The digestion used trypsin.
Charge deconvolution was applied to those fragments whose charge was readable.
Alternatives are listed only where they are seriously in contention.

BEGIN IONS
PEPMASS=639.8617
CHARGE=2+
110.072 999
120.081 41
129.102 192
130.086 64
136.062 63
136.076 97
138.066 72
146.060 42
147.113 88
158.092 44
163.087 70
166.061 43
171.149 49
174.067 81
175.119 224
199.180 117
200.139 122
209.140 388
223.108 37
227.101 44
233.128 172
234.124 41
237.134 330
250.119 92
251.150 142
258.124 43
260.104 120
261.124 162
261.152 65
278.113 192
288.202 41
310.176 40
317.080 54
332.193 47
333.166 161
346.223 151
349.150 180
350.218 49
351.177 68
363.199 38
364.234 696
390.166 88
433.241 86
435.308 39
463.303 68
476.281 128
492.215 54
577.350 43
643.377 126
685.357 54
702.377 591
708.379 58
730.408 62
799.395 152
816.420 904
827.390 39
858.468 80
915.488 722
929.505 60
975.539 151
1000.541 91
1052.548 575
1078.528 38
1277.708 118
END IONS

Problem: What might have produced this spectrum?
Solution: LLHVNPEITSR (very high)

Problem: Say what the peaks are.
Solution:
- Imm-H, 110.072
- y7, 816.420
- y8, 915.488
- b3, 364.234
- y6, 702.377
- y9, 1052.548
- internal HV-CO, 209.140
- internal HV, 237.134
- y1, 175.119
- y7-NH3, 799.395
- b3-H2O, 346.223
- internal LH, 251.150
- y4, 476.281
- a2, 199.180
- b9-NH3, 1000.541
- internal HVN, 351.177
- b4, 463.303
- y6-NH3, 685.357
- internal LHV, 350.218
- y1-NH3, 158.092
- internal PE, 227.101
- b5, 577.350
- a4, 435.308
- y3, 363.199

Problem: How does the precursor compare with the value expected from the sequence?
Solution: m/z calculated: 639.8619. Resulting error: -0.3 ppm.

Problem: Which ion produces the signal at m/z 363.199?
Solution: The m/z 363.199 peak is y3, meaning the last 3 residues (TSR), charge 1+.

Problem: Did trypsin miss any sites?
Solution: The peptide contains none.